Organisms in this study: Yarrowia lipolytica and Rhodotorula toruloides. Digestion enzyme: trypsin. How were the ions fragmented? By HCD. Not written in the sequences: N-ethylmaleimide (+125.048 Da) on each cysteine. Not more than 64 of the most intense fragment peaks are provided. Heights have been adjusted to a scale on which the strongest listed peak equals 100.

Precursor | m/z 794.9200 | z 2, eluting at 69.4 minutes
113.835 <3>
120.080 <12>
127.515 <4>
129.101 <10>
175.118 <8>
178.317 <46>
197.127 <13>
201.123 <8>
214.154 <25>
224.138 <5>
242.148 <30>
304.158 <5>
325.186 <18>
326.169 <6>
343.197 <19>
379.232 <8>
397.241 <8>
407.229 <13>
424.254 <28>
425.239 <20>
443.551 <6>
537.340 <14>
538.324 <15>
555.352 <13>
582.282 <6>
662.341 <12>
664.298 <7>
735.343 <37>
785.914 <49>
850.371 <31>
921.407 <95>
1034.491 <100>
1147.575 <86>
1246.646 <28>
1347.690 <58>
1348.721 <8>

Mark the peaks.
y(1) 175.118 | y(2) 304.158 | y(6) 735.343 | y(7) 850.371 | y(8) 921.407 | y(9) 1034.491 | y(10) 1147.575 | y(11) 1246.646 | y(12) 1347.690 | b(2) 242.148 | b(3) 343.197 | b(5) 555.352 | b(2)-H2O 224.138 | b(3)-H2O 325.186 | b(3)-NH3 326.169 | b(4)-H2O 424.254 | b(4)-NH3 425.239 | b(5)-H2O 537.340 | b(5)-NH3 538.324 | a(2) 214.154 | parent-H2O^2 785.914 | internal-TV 201.123

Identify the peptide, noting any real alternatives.
QLTVLIADAQTMER
P(correct): 99%
Not ruled out: nothing close

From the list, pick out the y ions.
y1, y2, y6, y7, y8, y9, y10, y11 and y12.

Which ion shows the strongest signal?
Peak m/z 1034.491 -> y(9): the last 9 residues (IADAQTMER), charge 1+.

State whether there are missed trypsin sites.
No, none.

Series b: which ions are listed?
b2, b3 and b5.